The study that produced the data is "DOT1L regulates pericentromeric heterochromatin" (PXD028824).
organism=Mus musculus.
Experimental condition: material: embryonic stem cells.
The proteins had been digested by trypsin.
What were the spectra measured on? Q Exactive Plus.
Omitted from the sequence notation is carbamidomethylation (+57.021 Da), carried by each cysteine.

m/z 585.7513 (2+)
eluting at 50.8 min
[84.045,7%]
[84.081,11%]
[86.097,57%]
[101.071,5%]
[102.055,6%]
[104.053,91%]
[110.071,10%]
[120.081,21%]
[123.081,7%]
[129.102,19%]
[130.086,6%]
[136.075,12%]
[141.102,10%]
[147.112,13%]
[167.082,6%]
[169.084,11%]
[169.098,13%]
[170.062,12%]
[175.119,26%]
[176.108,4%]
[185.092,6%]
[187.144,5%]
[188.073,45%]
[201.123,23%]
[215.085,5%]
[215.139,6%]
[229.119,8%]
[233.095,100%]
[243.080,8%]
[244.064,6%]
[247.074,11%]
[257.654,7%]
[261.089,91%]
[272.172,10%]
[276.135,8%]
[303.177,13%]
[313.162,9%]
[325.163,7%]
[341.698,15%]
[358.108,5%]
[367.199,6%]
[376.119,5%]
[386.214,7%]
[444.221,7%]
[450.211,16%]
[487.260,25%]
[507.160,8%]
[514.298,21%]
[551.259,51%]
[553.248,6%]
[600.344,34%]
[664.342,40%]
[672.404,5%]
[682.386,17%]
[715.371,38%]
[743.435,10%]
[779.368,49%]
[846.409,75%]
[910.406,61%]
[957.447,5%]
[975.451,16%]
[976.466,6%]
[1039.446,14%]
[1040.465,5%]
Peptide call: MEMDLTM[Oxidation]QR
Confidence in the match: 0.99
Mods: oxidation on M7 | Calculated mass: 1169.4879 Da | Backbone bonds with an ion: 8 of 8 | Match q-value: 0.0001 | Source protein: E3 ubiquitin-protein ligase TRIM21 (Trim21, Q62191) | Location: 160-168 | Species: Mus musculus | Residues the ladder does not order: none
Annotation:
[84.045,7%] Imm-E-H2O
[84.081,11%] unassigned
[86.097,57%] Imm-L/I
[101.071,5%] Imm-Q
[102.055,6%] Imm-E
[104.053,91%] Imm-M
[110.071,10%] unassigned
[120.081,21%] unassigned
[123.081,7%] unassigned
[129.102,19%] unassigned
[130.086,6%] unassigned
[136.075,12%] unassigned
[141.102,10%] unassigned
[147.112,13%] unassigned
[167.082,6%] unassigned
[169.084,11%] unassigned
[169.098,13%] unassigned
[170.062,12%] unassigned
[175.119,26%] y1+
[176.108,4%] unassigned
[185.092,6%] unassigned
[187.144,5%] int(LT-CO)
[188.073,45%] unassigned
[201.123,23%] int(DL-CO)
[215.085,5%] unassigned
[215.139,6%] int(LT)
[229.119,8%] int(DL)
[233.095,100%] a2+
[243.080,8%] b2-H2O+
[244.064,6%] unassigned
[247.074,11%] int(MD)
[257.654,7%] unassigned
[261.089,91%] b2+
[272.172,10%] unassigned
[276.135,8%] y4++
[303.177,13%] y2+
[313.162,9%] unassigned
[325.163,7%] unassigned
[341.698,15%] unassigned
[358.108,5%] int(EMD-H2O)
[367.199,6%] unassigned
[376.119,5%] int(EMD)
[386.214,7%] y3-CH4SO+
[444.221,7%] unassigned
[450.211,16%] y3+
[487.260,25%] y4-CH4SO+
[507.160,8%] b4+
[514.298,21%] unassigned
[551.259,51%] y4+
[553.248,6%] unassigned
[600.344,34%] y5-CH4SO+
[664.342,40%] y5+
[672.404,5%] unassigned
[682.386,17%] unassigned
[715.371,38%] y6-CH4SO+
[743.435,10%] unassigned
[779.368,49%] y6+
[846.409,75%] y7-CH4SO+
[910.406,61%] y7+
[957.447,5%] unassigned
[975.451,16%] y8-CH4SO+
[976.466,6%] unassigned
[1039.446,14%] y8+
[1040.465,5%] unassigned